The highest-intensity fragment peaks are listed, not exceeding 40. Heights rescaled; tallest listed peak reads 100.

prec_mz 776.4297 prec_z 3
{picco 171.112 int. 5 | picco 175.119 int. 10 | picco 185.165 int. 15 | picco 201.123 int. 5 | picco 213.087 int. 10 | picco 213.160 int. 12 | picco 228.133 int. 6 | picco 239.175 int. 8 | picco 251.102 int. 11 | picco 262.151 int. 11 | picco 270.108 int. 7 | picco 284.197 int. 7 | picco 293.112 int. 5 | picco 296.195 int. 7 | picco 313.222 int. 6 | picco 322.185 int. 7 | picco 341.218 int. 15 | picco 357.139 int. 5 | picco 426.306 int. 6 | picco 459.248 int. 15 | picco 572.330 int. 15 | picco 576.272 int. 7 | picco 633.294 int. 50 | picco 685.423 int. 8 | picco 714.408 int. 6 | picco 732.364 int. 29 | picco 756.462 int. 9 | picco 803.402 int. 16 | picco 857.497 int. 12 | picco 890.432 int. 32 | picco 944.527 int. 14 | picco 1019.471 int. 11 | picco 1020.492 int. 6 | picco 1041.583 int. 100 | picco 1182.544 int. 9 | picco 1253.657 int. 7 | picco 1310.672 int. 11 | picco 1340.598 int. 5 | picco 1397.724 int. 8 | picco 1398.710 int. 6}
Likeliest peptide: LGIGLLYSLSGPDPSTAILHFR [0.99]
Mods: none | Mass error: -0.5 ppm | Explained intensity: 55% | Backbone bonds with an ion: 15 of 21 | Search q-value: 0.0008 | Cleavage: one end was not made by the enzyme | Stretches of unproven order: L1-G2, L5-L9, P12-D13
Matched peaks:
y1: 175.119
y2: 322.185
y3: 459.248
y4: 572.330
y5: 685.423
y6: 756.462
y7: 857.497
y8: 944.527
y9: 1041.583
y11: 1253.657
y12: 1310.672
y13: 1397.724
b2: 171.112
b3: 284.197
b4: 341.218
a4: 313.222
internal SL: 201.123
internal PD: 213.087
internal GIG: 228.133
internal YS: 251.102
internal GPD: 270.108
internal SGPD: 357.139

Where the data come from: Taxonomy: Homo sapiens. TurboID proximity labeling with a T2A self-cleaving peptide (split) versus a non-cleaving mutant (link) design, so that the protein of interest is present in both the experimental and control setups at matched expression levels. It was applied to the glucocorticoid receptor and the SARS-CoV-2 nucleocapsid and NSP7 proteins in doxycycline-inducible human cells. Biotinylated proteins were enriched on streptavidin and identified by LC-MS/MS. Recorded for this sample: material: cells; extract: streptavidin pull-down of biotinylated proteins. Digested with trypsin. Which instrument? Q Exactive HF. Fragments with a clear isotope pattern were recalculated as singly charged ions.